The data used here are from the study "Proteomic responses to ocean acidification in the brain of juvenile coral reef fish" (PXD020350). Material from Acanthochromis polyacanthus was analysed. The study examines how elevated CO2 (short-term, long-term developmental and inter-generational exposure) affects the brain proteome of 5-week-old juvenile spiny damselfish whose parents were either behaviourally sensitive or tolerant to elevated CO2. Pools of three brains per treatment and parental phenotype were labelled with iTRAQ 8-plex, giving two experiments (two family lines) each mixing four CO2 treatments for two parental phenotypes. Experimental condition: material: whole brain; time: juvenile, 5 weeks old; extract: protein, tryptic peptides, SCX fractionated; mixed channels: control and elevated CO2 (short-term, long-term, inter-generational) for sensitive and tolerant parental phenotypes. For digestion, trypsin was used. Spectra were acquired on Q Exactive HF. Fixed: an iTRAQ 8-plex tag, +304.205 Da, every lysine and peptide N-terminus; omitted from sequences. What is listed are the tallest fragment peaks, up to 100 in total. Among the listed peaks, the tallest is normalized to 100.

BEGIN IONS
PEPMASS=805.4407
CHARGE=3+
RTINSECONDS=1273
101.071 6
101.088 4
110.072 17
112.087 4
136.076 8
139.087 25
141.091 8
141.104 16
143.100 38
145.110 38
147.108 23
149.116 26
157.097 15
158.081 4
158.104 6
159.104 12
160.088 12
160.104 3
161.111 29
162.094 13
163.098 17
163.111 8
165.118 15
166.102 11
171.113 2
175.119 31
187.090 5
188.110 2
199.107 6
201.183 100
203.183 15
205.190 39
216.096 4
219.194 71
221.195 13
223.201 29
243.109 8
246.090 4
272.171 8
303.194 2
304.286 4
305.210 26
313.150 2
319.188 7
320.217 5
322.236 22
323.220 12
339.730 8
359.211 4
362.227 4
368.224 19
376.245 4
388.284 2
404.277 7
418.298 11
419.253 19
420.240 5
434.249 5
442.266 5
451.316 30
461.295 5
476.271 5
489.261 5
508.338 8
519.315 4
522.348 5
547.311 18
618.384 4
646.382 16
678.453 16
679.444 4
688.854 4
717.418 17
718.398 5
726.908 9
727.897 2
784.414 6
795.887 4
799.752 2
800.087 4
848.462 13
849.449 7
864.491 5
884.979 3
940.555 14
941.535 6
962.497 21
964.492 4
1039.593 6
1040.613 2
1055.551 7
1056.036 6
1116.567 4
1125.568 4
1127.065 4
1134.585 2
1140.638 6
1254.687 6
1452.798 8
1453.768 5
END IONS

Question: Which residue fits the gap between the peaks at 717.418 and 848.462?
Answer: The observed gap, 131.044, agrees with the residue mass of methionine (M), 131.040.

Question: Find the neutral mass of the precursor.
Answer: 2413.300 Da. Working: subtract the proton mass 1.00728 from the m/z, then multiply by 3.

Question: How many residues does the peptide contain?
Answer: 16 residues in total.

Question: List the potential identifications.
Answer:
1. NQVAMNPTNTVFDAKR, probability 0.99

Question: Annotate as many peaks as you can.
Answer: 101.071 -> Q immonium, 112.087 -> R-NH3 immonium, 175.119 -> y1, 305.210 -> whole tag, 339.730 -> y3 2+, 419.253 -> b1, 519.315 -> a2, 547.311 -> b2, 618.384 -> a3, 646.382 -> b3, 678.453 -> y3, 717.418 -> b4, 718.398 -> y10-NH3 2+, 726.908 -> y10 2+, 799.752 -> precursor-NH3 3+, 800.087 -> precursor-NH3 3+ isotope, 848.462 -> b5, 849.449 -> y12 2+, 884.979 -> y13 2+, 940.555 -> y5, 962.497 -> b6, 1254.687 -> y8, 1452.798 -> y10

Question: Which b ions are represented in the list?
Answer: b1, b2, b3, b4, b5 and b6.

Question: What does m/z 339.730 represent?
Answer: That peak, m/z 339.730, is y3 2+: the last 3 residues (AKR), charge 2+.

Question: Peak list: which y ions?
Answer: y1, y3, y5, y8, y10, y12 and y13.

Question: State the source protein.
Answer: Heat shock protein family A (Hsp70) member 1B (A0A3Q1FWS1), residues 59 to 74 (other genes whose proteins hold it: 2).